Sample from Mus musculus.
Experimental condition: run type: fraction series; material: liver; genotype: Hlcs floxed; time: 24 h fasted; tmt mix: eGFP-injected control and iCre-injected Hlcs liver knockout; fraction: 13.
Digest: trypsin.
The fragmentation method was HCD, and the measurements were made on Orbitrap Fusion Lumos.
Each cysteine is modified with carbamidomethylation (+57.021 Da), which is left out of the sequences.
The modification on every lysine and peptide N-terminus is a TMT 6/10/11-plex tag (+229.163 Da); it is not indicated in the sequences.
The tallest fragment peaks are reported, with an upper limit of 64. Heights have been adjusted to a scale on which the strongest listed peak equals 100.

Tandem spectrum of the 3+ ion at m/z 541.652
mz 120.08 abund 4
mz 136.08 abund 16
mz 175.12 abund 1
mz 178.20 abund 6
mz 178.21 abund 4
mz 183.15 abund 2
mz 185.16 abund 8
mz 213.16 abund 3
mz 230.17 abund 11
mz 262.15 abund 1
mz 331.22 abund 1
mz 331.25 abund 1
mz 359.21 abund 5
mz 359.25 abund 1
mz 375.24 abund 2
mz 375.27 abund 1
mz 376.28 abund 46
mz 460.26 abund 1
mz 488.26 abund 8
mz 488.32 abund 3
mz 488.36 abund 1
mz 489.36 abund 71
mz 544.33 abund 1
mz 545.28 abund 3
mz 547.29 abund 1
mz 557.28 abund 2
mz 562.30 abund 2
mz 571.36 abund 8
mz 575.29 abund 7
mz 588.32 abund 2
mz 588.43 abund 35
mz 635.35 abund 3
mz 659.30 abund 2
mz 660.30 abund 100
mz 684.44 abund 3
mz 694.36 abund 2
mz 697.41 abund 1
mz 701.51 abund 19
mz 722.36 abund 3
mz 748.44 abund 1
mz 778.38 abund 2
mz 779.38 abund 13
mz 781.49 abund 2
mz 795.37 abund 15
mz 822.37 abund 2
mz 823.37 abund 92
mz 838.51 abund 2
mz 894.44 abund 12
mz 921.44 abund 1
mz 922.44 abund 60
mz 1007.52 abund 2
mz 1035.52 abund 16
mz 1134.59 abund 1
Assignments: 376.28 = y1 +K, 489.36 = y2 +L, 588.43 = y3 +V, 701.51 = y4 +L, 359.21 = b1 +E, 488.26 = b2 +E, 545.28 = b3 +G, 660.30 = b4 +D, 823.37 = b5 +Y, 922.44 = b6 +V, 1035.52 = b7 +L, 1134.59 = b8 +V, 359.25 = y1-NH3, 331.22 = a1, 460.26 = a2, 795.37 = a5, 894.44 = a6, 1007.52 = a7, 185.16 = int. VL-CO, 213.16 = int. VL, 136.08 = Y immonium, 230.17 = intact tag
Call: EEGDYVLVLK (0.99)
Mods: only the fixed ones; Theoretical neutral mass: 1621.9333 Da; Bond coverage: 9 of 9; Protein: Malectin (Mlec, Q6ZQI3); Residues: 116-125; Measured neutral mass: 1621.934 Da; Order not shown by the fragments: none
Further peaks fit a co-eluting peptide: EESFGPIM(ox)IISR, charge 3, m/z 541.96; its peaks: 175.12 = y1, 262.15 = y2, 375.24 = y3, 488.32 = y4, 575.29 = b3, 635.35 = y5, 722.36 = b4, 748.44 = y6, 779.38 = b5